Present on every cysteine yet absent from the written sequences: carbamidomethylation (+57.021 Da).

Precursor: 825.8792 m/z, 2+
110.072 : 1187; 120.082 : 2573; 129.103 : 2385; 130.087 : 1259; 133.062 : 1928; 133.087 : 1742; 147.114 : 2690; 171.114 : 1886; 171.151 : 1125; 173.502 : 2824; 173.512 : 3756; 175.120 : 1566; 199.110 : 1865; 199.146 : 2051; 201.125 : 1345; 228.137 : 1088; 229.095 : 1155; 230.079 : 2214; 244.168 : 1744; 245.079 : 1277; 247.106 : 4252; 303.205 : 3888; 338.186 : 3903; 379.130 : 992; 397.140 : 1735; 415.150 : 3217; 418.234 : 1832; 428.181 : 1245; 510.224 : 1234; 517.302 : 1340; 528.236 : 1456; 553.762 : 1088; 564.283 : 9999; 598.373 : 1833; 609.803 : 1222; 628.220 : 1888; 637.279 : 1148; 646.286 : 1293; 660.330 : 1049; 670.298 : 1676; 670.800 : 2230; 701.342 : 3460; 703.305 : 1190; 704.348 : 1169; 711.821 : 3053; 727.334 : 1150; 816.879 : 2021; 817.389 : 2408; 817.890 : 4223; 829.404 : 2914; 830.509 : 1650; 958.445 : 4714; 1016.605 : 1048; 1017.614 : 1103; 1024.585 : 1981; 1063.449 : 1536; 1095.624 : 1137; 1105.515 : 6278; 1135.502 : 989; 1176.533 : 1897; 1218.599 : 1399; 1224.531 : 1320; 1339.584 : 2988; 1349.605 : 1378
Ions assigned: [(175.120, "y1"), (338.186, "y2"), (564.283, "y4"), (701.342, "y5"), (829.404, "y6"), (958.445, "y7"), (1105.515, "y8"), (1218.599, "y9"), (609.803, "y9++"), (660.330, "y10++"), (245.079, "b2"), (415.150, "b4-H2O"), (528.236, "b5-H2O"), (816.879, "prec-H2O++"), (110.072, "imm H"), (120.082, "imm F")]
Candidate: EDSTLFEQHPEYR
Confidence: 0.99
Mods: none; Chemical formula: C72H103N19O26; Calculated monoisotopic mass: 1649.7322 Da; Intensity explained: 35%; Protein match: NADP-specific glutamate dehydrogenase 1 (GDH1, P07262); Location: 18-30; Taxon: Saccharomyces cerevisiae; Termini: one end was not made by the enzyme; Residues the ladder does not order: E1-D2, P10-E11

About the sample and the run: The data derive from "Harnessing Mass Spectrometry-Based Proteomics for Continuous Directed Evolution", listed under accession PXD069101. Material from Saccharomyces cerevisiae was analysed. Yeast OrthoRep populations carrying the Arabidopsis methionine synthases AtMS1 or AtMS2 were continuously evolved under rising selenomethionine in methionine-free medium. Label-free untargeted proteomics compared evolved with unevolved (starter) populations of each enzyme to assess target enzyme abundance and host methionine metabolic adaptation. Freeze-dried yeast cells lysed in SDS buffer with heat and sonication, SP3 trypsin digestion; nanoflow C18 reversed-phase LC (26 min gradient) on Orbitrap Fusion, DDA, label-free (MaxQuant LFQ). Recorded for this sample: method: nano C18 LC, Orbitrap Fusion DDA, label-free. For digestion, trypsin was used. Fragmentation: HCD.